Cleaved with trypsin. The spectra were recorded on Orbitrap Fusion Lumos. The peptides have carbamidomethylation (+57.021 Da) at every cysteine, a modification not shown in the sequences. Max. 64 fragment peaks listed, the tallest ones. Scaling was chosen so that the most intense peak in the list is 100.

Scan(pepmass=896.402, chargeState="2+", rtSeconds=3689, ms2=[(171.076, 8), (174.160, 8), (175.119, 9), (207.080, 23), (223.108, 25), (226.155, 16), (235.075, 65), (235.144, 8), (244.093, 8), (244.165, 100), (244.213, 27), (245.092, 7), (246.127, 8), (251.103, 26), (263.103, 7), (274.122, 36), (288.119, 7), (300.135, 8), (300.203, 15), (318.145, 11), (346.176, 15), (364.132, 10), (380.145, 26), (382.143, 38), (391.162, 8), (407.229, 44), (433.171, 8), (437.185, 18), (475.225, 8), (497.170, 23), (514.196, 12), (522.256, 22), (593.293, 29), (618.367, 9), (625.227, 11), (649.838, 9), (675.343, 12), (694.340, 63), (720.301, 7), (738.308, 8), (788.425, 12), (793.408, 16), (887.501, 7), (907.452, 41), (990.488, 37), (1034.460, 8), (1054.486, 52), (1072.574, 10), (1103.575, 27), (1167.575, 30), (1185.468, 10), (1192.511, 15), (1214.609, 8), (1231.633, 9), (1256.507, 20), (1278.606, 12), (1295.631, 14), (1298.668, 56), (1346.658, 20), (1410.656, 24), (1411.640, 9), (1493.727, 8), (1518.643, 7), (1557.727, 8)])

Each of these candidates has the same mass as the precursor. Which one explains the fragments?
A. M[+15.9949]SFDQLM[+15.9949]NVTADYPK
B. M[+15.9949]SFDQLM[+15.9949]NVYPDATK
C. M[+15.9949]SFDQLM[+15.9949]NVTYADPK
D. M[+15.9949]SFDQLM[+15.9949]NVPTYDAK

A = M[+15.9949]SFDQLM[+15.9949]NVTADYPK. b and y ions matched in the spectrum: 17 for A, 13 for B, 15 for C and 13 for D.

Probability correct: 99%
Ion assignments: b(2)-CH4SO at 171.076; a(2) at 207.080; y(2)-H2O at 226.155; b(2) at 235.075; int(DQ) at 244.093; y(2) at 244.165; int(FD) at 263.103; int(TAD) at 288.119; b(3)-CH4SO at 318.145; b(3)-H2O at 364.132; b(3) at 382.143; int(FDQ) at 391.162; y(3) at 407.229; b(4)-CH4SO at 433.171; b(4) at 497.170; y(4) at 522.256; y(5) at 593.293; b(5) at 625.227; y(6) at 694.340; b(6)-H2O at 720.301; b(6) at 738.308; y(7) at 793.408; y(8) at 907.452; y(9)-CH4SO at 990.488; b(9)-CH4SO at 1034.460; y(9) at 1054.486; y(10)-CH4SO at 1103.575; y(10) at 1167.575; y(11)-CH4SO at 1231.633; y(11)-NH3 at 1278.606; y(11) at 1295.631; y(12)-CH4SO at 1346.658; y(12) at 1410.656; y(13)-CH4SO at 1493.727; y(13) at 1557.727
Looks chimeric with: LCYVAEDFNEEM[+15.9949]QK (2+), giving b(2) at 274.122; b(3) at 437.185; y(9) at 1185.468; y(10) at 1256.507; y(12) at 1518.643